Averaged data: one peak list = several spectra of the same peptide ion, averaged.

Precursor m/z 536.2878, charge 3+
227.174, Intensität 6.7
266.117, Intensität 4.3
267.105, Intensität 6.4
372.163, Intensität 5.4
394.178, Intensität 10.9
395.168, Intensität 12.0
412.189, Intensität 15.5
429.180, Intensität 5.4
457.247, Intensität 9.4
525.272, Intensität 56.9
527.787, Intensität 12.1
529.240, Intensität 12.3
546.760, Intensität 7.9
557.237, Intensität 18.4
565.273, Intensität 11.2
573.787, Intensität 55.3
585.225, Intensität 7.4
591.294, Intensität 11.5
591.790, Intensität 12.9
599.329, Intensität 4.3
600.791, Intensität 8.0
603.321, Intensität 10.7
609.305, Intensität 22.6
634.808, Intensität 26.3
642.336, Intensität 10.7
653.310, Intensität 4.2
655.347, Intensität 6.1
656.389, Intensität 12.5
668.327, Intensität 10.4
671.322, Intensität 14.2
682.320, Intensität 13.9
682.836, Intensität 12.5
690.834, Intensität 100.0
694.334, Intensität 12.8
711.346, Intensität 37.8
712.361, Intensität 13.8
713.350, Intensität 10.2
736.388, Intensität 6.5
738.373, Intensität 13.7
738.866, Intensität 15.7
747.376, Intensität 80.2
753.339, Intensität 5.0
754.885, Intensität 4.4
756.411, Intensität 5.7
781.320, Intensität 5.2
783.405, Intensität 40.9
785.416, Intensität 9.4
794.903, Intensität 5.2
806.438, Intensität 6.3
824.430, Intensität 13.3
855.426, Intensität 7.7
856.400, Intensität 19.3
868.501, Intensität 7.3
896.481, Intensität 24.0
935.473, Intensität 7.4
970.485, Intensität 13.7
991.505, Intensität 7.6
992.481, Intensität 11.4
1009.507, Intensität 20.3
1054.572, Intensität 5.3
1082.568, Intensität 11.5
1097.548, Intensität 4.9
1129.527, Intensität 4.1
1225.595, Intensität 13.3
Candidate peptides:
  LLYAHGQLWLQQH: secure, 99%
Mods: none; Theoretical neutral mass: 1605.8416 Da; Matched intensity: 62%; Cleavages seen: 10 of 12; Order taken from the database: Q11-H13
Ion assignments: b2 = 227.174; y2-H2O = 266.117; y2-NH3 = 267.105; internal YAH = 372.163; y3-H2O = 394.178; y3 = 412.189; internal YAHG = 429.180; y4 = 525.272; y9-NH3(2+) = 565.273; y9(2+) = 573.787; y10-NH3(2+) = 600.791; y10(2+) = 609.305; b6 = 655.347; y11-NH3(2+) = 682.320; y11(2+) = 690.834; y5 = 711.346; y5 M+1 = 712.361; y12-NH3(2+) = 738.866; y12(2+) = 747.376; b7 = 783.405; y6 = 824.430; a8 = 868.501; b8 = 896.481; y8-NH3 = 992.481; y8 = 1009.507; a9 = 1054.572; b9 = 1082.568

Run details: Sample source (organism): Zea mays. Ion dissociation was performed by CID.